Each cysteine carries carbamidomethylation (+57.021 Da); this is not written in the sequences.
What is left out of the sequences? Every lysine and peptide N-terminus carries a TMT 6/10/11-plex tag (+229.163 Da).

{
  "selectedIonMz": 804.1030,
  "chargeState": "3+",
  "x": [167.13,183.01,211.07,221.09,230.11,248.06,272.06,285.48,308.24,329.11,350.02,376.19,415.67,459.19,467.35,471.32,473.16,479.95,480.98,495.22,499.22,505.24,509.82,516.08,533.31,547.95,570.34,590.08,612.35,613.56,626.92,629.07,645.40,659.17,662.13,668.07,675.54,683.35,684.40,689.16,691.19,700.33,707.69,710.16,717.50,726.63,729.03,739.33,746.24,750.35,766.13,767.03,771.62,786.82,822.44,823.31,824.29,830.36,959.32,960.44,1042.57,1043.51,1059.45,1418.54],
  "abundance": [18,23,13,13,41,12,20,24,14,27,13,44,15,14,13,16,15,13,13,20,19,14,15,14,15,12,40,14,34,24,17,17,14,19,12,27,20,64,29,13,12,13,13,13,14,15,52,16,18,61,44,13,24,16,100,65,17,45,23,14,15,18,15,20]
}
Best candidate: VIQLM(+15.99)PS(+79.97)PIM(+15.99)HPLILNPR
Match probability: 0.99
Modified residues: oxidation on M5, phosphorylation on S7 and oxidation on M10
Calculated monoisotopic mass: 2409.2880 Da
From protein: Transcription factor ETV6 (ETV6, P41212)
Location: 265-282
Taxon: Homo sapiens
Neutral mass: 2409.287 Da
Stretches of unproven order: I2-Q3, P6-S7, P8-H11, P12-L13, L15-N16, P17-R18
Annotation:
- y_2, 272.06
- y_4, 499.22
- y_5, 612.35
- y_7, 822.44
- y_11^2, 659.17
- b_1, 329.11
- b_3, 570.34
- b_4, 683.35
- b_5, 830.36
- b_10-H2O^2, 717.50
- parent-H3PO4^3, 771.62
- b_4 13C, 684.40
- y_7 13C, 823.31

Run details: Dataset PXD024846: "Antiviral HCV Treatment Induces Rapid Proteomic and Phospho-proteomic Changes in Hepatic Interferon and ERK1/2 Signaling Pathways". Origin (species): Homo sapiens. Conditions of this sample: material: liver biopsy; clinical group: chronic hepatitis C virus infection; treatment: before and after direct-acting antiviral therapy mixed in TMT plex. The instrument used was Orbitrap Fusion. Fragment tolerance: 0.5 m/z.